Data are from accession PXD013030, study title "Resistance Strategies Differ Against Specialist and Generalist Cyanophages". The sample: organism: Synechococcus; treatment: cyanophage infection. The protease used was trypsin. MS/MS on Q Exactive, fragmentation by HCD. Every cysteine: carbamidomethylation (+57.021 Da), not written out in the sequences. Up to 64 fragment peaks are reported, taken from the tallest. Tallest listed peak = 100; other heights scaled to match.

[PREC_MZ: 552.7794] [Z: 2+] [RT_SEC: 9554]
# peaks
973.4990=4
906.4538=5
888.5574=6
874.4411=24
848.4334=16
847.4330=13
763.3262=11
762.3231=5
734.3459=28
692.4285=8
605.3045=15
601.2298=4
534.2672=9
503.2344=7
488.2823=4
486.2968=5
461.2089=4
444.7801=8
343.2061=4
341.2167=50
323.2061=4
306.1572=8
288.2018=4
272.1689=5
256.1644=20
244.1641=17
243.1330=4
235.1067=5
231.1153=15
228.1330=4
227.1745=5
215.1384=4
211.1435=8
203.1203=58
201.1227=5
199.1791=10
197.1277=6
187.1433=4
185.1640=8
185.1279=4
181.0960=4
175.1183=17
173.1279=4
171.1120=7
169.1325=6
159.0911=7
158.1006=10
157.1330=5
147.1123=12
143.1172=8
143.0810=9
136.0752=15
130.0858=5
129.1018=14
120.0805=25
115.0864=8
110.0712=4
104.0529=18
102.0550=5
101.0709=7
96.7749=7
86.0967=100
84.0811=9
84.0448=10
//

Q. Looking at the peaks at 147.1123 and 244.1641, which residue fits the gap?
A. The peaks are 97.0518 apart, matching proline (P) with residue mass 97.0528.

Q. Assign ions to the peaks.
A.
147.1123 → y1
244.1641 → y2
341.2167 → y3
488.2823 → y4
874.4411 → y7
973.4990 → y8
231.1153 → b2
129.1018 → y1-H2O
130.0858 → y1-NH3
323.2061 → y3-H2O
203.1203 → a2
84.0448 → immonium E-H2O
84.0811 → immonium K-NH3
102.0550 → immonium E
104.0529 → immonium M
120.0805 → immonium F
159.0911 → immonium W

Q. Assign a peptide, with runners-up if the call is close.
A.
* MVAEWFPPK: 0.99
Apparently also in the isolation window: AALLEAVEMR, 2+, precursor 551.80. Ions: b2 143.0810, y1 175.1183, b3 256.1644, y2 306.1572, y4 534.2672, y5 605.3045, y6 734.3459, y7 847.4330